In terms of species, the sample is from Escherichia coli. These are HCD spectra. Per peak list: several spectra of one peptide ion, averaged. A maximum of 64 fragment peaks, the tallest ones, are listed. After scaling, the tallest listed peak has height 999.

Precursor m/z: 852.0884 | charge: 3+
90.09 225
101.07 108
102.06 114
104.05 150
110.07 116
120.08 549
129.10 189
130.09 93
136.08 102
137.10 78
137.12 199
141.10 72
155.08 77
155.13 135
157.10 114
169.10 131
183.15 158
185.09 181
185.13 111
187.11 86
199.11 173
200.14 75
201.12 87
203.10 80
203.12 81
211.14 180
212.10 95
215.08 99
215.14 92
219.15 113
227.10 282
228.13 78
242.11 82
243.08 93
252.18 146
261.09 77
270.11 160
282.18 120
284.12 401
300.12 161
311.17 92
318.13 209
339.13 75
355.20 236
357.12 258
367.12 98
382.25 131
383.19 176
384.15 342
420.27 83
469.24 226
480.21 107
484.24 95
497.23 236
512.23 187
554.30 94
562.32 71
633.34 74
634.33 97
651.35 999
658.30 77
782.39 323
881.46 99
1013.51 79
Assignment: TTDVTGTIELPEGVEMVMPGDNIK[Label:13C(6)15N(2)]
P(correct): 0.90
Calculated monoisotopic mass: 2553.2434 Da; Share of listed intensity explained: 46%; Cleavages seen: 8 of 23
Peak identities: 155.13 (y1); 382.25 (y3); 554.30 (y5); 651.35 (y6); 782.39 (y7); 881.46 (y8); 203.10 (b2); 318.13 (b3); 137.12 (y1-H2O); 633.34 (y6-H2O); 634.33 (y6-NH3); 383.19 (y7-NH3++); 185.09 (b2-H2O); 300.12 (b3-H2O); 658.30 (b7-H2O); 1013.51 (b10-H2O); 270.11 (int(PGD)); 284.12 (int(PEG)); 384.15 (int(PGDN)); 497.23 (int(PGDNI)); 512.23 (int(PEGVE)); 102.06 (immonium E); 104.05 (immonium M)